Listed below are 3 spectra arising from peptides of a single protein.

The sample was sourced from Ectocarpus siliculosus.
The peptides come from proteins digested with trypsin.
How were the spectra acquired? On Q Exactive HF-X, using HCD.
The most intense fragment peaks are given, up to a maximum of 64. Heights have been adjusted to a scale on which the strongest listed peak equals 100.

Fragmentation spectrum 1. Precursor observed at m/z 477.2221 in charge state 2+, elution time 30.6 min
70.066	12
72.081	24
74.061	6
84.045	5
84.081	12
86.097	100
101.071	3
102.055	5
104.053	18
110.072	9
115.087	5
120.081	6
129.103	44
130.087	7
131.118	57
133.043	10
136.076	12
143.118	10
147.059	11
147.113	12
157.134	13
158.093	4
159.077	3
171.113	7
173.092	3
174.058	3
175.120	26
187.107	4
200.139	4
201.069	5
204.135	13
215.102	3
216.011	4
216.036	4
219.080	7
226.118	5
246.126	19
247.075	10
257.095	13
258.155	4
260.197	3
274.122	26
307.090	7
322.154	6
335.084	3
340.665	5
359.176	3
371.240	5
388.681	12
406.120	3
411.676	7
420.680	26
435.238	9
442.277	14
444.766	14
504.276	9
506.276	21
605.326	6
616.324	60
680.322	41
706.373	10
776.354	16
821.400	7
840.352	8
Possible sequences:
1) LC[Carbamidomethyl]C[Propionamide]ALM[Oxidation]R, probability 90%
Peak labels: 86.097 is L/I immonium; 104.053 is M immonium; 133.043 is C(cam) immonium; 158.093 is y1-NH3; 175.120 is y1; 246.126 is a2; 258.155 is y2-CH4SO; 274.122 is b2; 322.154 is y2; 340.665 is y5++; 359.176 is C[Propionamide]AL internal; 371.240 is y3-CH4SO; 388.681 is y6-CH4SO++; 406.120 is C[Carbamidomethyl]C[Propionamide]A internal; 420.680 is y6++; 435.238 is y3; 442.277 is y4-CH4SO; 506.276 is y4; 616.324 is y5-CH4SO; 680.322 is y5; 776.354 is y6-CH4SO; 840.352 is y6

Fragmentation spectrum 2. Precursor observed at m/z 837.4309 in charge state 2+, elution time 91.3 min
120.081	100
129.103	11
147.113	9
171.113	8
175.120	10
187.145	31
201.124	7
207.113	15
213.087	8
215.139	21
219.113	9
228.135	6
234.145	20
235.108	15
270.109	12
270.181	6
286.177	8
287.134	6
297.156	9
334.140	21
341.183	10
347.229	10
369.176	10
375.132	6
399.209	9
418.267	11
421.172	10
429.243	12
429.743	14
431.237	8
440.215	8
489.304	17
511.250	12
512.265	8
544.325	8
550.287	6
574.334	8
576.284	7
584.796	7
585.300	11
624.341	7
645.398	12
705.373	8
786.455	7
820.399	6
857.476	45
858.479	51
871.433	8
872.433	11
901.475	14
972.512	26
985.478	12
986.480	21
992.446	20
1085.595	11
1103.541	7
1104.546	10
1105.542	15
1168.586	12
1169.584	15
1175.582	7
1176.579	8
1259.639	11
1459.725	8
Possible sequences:
1) TIAEC[Propionamide]LADEIINAAR, probability 90%
Peak labels: 175.120 is y1; 187.145 is a2; 215.139 is b2; 286.177 is b3; 431.237 is y4; 544.325 is y5; 786.455 is y7; 901.475 is y8; 972.512 is y9; 1085.595 is y10; 1259.639 is y11; 1459.725 is y13

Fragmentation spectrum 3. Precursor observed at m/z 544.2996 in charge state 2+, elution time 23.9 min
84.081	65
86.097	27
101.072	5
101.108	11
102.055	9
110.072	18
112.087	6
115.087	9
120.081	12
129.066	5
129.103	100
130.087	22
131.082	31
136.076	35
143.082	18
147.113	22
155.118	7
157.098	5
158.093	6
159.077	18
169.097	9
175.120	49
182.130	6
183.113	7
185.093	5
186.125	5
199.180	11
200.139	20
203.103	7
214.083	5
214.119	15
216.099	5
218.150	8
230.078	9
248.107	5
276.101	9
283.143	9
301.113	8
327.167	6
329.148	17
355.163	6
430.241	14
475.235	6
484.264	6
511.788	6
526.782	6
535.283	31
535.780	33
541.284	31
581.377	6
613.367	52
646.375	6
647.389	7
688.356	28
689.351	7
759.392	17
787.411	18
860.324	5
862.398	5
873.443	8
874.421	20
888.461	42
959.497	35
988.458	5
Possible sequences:
1) KATC[Propionamide]PIVER, probability 90%
Peak labels: 84.081 is K-NH3 immonium; 86.097 is L/I immonium; 101.108 is a1; 102.055 is E immonium; 112.087 is R-NH3 immonium; 158.093 is y1-NH3; 175.120 is y1; 182.130 is b2-H2O; 183.113 is b2-NH3; 200.139 is b2; 475.235 is b4; 613.367 is y5; 787.411 is y6; 888.461 is y7; 959.497 is y8

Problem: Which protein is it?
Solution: Small ribosomal subunit protein uS7 domain-containing protein (Esi_0046_0090, D7G1X8).

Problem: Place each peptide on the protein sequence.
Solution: KATCPIVER (92-100), LCCALMR (101-107), TIAECLADEIINAAR (197-211).

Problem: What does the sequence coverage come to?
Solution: covered=31; length=233 residues; coverage=13%